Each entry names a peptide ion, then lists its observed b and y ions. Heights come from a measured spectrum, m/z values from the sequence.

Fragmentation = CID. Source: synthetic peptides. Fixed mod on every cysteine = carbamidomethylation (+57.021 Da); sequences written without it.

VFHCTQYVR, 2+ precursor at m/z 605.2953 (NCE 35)
175.119, 1 (y1+)
247.144, 1 (b2+)
274.187, 1 (y2+)
323.144, 1 (b5++)
333.682, 1 (y5++)
384.203, 13 (b3+)
387.174, 1 (b6++)
413.697, 1 (y6++)
437.251, 4 (y3+)
482.227, 100 (y7++)
518.239, 1 (b8++)
544.234, 5 (b4+)
555.761, 16 (y8++)
565.309, 4 (y4+)
645.281, 2 (b5+)
666.357, 10 (y5+)
773.340, 2 (b6+)
826.388, 31 (y6+)
936.403, 2 (b7+)
963.447, 12 (y7+)
1035.472, 5 (b8+)
1110.515, 1 (y8+)

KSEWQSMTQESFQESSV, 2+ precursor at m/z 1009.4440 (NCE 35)
292.150, 1 (y3+)
345.177, 7 (b3+)
421.193, 8 (y4+)
531.256, 23 (b4+)
549.251, 14 (y5+)
618.272, 5 (b10++)
659.315, 32 (b5+)
696.320, 20 (y6+)
735.322, 6 (b12++)
746.347, 28 (b6+)
783.352, 33 (y7+)
799.351, 20 (b13++)
863.872, 96 (b14++)
877.387, 100 (b7+)
907.388, 66 (b15++)
912.395, 42 (y8+)
950.905, 71 (b16++)
978.435, 89 (b8+)

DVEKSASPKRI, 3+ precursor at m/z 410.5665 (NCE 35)
132.102, 1 (y1+)
208.653, 1 (y3++)
215.103, 10 (b2+)
257.179, 10 (y4++)
280.140, 1 (b5++)
288.203, 1 (y2+)
300.695, 3 (y5++)
315.658, 1 (b6++)
336.214, 1 (y6++)
344.145, 2 (b3+)
359.174, 1 (b7++)
379.730, 12 (y7++)
416.298, 2 (y3+)
443.777, 18 (y8++)
472.240, 1 (b4+)
508.298, 100 (y9++)
513.351, 12 (y4+)
549.799, 3 (b10++)
557.833, 2 (y10++)
559.272, 11 (b5+)
600.383, 2 (y5+)
630.309, 2 (b6+)
671.420, 1 (y6+)
717.341, 1 (b7+)
758.452, 5 (y7+)
942.489, 1 (b9+)
1015.589, 1 (y9+)

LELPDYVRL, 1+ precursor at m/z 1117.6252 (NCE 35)
387.271, 6 (y3+)
550.335, 98 (y4+)
568.298, 2 (b5+)
665.362, 9 (y5+)
731.361, 1 (b6+)
762.414, 28 (y6+)
830.429, 4 (b7+)
875.499, 100 (y7+)
986.531, 13 (b8+)
1004.541, 33 (y8+)

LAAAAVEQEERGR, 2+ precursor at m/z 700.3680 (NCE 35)
232.140, 42 (y2+)
256.166, 39 (b3+)
327.203, 39 (b4+)
387.696, 29 (y6++)
388.242, 100 (y3+)
398.240, 53 (b5+)
452.218, 39 (y7++)
497.308, 30 (b6+)
501.752, 27 (y8++)
517.284, 81 (y4+)
537.270, 36 (y9++)
572.789, 54 (y10++)
608.307, 85 (y11++)
613.312, 5 (b12++)
626.351, 27 (b7+)
643.826, 55 (y12++)
646.327, 14 (y5+)
754.409, 12 (b8+)
774.385, 86 (y6+)
883.452, 22 (b9+)
903.428, 37 (y7+)
1002.496, 29 (y8+)
1012.495, 20 (b10+)
1073.533, 22 (y9+)
1144.571, 7 (y10+)
1168.596, 40 (b11+)
1215.608, 5 (y11+)
1225.617, 35 (b12+)
1286.645, 1 (y12+)